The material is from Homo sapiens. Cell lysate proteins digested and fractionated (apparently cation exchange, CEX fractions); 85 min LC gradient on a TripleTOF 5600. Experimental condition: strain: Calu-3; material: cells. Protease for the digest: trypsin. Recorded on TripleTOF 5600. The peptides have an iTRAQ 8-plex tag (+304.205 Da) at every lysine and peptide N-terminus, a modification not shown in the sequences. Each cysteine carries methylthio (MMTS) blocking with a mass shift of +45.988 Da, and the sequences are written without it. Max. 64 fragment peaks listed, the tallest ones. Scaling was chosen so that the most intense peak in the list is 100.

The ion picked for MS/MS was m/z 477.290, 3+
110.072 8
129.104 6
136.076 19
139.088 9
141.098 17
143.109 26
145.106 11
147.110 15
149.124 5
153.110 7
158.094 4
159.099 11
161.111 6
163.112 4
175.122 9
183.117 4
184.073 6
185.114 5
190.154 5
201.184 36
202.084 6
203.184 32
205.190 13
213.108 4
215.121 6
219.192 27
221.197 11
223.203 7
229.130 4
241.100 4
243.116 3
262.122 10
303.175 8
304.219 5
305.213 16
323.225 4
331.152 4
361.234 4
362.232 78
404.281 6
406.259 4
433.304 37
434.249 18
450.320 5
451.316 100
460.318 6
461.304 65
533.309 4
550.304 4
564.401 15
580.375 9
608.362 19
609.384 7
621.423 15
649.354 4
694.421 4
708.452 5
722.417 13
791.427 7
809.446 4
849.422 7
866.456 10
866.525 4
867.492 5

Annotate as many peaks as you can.
451.316 = y_1, 362.232 = b_1, 461.304 = b_2, 433.304 = a_2, 608.362 = b_3, 305.213 = intact tag, 621.423 = y_3, 564.401 = y_2, 722.417 = b_4, 866.456 = b_6, 580.375 = a_3, 791.427 = b_5-H2O, 708.452 = y_4, 694.421 = a_4, 809.446 = b_5

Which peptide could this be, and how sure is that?
GVFNSGLK [0.99]